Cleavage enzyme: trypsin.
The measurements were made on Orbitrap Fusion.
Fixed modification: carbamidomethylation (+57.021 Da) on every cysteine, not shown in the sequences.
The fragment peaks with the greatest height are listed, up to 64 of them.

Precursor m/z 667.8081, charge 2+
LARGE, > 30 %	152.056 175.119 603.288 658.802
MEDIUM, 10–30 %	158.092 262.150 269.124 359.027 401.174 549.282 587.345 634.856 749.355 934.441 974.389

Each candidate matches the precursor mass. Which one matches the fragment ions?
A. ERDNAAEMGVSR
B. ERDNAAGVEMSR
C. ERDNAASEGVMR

(A)
The b and y ions that match come to 8 for A, 6 for B and 5 for C.

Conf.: 99%
Assigned peaks: y1 (175.12), prec-H2O++ (658.80), y11++ (603.29), y1-NH3 (158.09), y5 (549.28), y9 (934.44), y7 (749.36), b9 (974.39), b3 (401.17), b2-NH3 (269.12), y2 (262.15)